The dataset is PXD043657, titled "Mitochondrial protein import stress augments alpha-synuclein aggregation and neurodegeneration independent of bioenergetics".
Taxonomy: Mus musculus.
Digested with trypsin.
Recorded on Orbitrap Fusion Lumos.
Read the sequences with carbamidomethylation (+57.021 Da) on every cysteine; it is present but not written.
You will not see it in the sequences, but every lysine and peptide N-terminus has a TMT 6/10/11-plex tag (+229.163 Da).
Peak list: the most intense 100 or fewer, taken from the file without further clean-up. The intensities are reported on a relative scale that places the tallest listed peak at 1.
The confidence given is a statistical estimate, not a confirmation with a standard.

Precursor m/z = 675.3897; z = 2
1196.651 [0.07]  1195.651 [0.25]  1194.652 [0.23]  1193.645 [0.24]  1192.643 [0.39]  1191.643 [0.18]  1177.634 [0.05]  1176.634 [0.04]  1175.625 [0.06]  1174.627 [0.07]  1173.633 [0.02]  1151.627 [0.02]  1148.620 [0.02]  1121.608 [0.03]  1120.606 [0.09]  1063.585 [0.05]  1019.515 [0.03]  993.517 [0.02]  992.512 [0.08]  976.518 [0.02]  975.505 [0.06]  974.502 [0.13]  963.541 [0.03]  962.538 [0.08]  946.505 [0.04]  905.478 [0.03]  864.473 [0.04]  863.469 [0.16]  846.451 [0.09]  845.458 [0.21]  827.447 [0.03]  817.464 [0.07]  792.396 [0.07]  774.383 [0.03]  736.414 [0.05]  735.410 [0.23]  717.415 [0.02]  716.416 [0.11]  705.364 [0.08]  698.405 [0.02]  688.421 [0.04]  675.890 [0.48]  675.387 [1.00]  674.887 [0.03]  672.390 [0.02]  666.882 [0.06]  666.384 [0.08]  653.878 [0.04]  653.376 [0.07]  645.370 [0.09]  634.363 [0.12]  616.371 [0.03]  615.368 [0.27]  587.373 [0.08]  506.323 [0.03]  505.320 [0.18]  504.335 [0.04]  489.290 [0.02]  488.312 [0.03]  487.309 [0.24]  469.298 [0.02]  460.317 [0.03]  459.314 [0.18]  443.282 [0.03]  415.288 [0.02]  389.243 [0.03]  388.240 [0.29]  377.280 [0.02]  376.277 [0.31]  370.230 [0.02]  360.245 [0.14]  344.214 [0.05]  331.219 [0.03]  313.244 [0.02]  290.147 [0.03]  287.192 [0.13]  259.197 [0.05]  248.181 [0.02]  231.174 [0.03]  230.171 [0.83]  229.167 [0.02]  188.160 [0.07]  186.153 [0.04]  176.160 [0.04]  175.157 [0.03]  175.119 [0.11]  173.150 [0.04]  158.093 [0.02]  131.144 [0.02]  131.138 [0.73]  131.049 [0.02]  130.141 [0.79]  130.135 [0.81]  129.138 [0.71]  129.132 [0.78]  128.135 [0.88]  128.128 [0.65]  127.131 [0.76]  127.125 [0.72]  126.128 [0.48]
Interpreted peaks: {"376.277": "y1 +K", "505.320": "y2 +E", "634.363": "y3 +E", "735.410": "y4 +T", "863.469": "y5 +Q", "962.538": "y6 +V", "1063.585": "y7 +T", "287.192": "b1 +G", "388.240": "b2 +T", "487.309": "b3 +V", "615.368": "b4 +Q", "716.416": "b5 +T", "845.458": "b6 +E", "974.502": "b7 +E", "370.230": "b2-H2O", "469.298": "b3-H2O", "698.405": "b5-H2O", "827.447": "b6-H2O", "259.197": "a1", "360.245": "a2", "459.314": "a3", "587.373": "a4", "688.421": "a5", "817.464": "a6", "946.505": "a7", "666.384": "prec-H2O++", "675.387": "prec++", "230.171": "tag ion", "126.128": "reporter ion", "127.125": "reporter ion", "127.131": "reporter ion", "128.128": "reporter ion", "128.135": "reporter ion", "129.132": "reporter ion", "129.138": "reporter ion", "130.135": "reporter ion", "130.141": "reporter ion", "131.138": "reporter ion", "131.144": "reporter ion", "231.174": "tag ion isotope", "377.280": "y1 isotope", "389.243": "b2 isotope", "460.317": "a3 isotope", "488.312": "b3 isotope", "506.323": "y2 isotope", "616.371": "b4 isotope", "666.882": "prec-H2O++ isotope", "675.890": "prec++ isotope", "717.415": "b5 isotope", "736.414": "y4 isotope", "864.473": "y5 isotope", "963.541": "y6 isotope", "975.505": "b7 isotope"}
ID: GTVQTEEK - 99%
Molecular formula: C52[13C]8H102N12[15N]2O20
Share of listed intensity explained: 81%
Protein: Microtubule-associated protein 4 (Map4, P27546)
Order not shown by the fragments: none